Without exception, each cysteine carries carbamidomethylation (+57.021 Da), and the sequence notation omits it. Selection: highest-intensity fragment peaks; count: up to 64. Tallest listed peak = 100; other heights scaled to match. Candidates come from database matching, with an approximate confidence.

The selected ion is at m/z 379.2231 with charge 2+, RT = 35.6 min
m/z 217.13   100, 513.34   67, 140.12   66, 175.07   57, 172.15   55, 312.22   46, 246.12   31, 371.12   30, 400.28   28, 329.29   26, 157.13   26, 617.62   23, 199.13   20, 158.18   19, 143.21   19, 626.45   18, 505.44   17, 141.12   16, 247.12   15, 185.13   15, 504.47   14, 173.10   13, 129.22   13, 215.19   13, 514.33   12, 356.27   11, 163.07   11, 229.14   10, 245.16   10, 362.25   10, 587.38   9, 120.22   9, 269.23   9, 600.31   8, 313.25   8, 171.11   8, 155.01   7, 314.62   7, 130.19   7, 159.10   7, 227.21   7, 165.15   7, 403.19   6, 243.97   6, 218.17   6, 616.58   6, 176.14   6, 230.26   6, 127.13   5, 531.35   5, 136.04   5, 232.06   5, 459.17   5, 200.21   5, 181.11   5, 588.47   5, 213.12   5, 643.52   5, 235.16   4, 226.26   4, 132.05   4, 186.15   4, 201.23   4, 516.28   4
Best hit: MLLAPGR
Reliability: 0.99
Chemical formula: C33H60N10O8S; Mass error: +0.0 ppm; Matched intensity: 40%; Backbone bonds with an ion: 5 of 6; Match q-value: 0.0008; Observed mass: 756.432 Da; Order not shown by the fragments: P5-G6
Fragment matches: {"y1-H2O": 157.13, "y1": 175.07, "y2-NH3": 215.19, "a2": 217.13, "b2-H2O": 227.21, "b2": 245.16, "y3-NH3": 312.22, "y3": 329.29, "y4": 400.28, "y5": 513.34, "y5 isotope": 514.33, "y6": 626.45}

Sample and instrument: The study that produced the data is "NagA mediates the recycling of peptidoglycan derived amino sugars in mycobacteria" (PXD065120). Material from Mycolicibacterium smegmatis was analysed. The sample: material: whole cells; medium: Middlebrook 7H9; time: mid-exponential phase (OD600 0.8); genotype: wild type. The proteins were cleaved with trypsin. Source instrument: Orbitrap Fusion. The fragment scans are low resolution (about ±0.5 m/z).